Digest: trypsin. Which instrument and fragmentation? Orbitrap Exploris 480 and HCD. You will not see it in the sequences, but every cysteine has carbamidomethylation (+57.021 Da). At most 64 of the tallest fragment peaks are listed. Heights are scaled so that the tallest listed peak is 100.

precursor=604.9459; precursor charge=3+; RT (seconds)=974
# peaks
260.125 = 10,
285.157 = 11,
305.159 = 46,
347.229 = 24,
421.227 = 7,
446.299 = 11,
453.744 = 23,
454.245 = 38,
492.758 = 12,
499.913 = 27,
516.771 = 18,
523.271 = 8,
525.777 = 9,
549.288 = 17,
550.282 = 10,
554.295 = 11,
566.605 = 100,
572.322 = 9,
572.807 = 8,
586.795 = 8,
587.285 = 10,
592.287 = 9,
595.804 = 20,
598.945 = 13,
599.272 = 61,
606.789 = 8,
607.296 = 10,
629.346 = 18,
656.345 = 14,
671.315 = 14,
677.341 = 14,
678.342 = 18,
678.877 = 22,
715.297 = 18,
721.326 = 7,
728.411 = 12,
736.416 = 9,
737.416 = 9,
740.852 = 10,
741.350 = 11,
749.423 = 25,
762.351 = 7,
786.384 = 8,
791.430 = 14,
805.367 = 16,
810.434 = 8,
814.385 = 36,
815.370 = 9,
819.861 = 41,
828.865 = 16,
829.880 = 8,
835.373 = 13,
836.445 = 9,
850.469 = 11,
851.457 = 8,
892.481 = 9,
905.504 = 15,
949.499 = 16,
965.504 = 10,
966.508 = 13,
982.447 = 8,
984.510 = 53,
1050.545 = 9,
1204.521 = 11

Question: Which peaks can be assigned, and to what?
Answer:
305.159 → y_4++
606.789 → y_9++
671.315 → y_10++ +E
499.913 → y_11+++ +R
566.605 → y_13+++ +AE
715.297 → b_6
1204.521 → b_10
762.351 → b_12++ +YR
819.861 → b_13++ +D
592.287 → y_4-NH3
721.326 → y_5-NH3
835.373 → y_6-NH3
982.447 → y_7-NH3
740.852 → y_11-NH3++
805.367 → y_12-NH3++
598.945 → parent-H2O+++
599.272 → parent-NH3+++
607.296 → y_9++ 13C
741.350 → y_11-NH3++ 13C

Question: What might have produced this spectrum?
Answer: DAERENVFNEYRDR
Assignment confidence: very strong
Could also be: n/a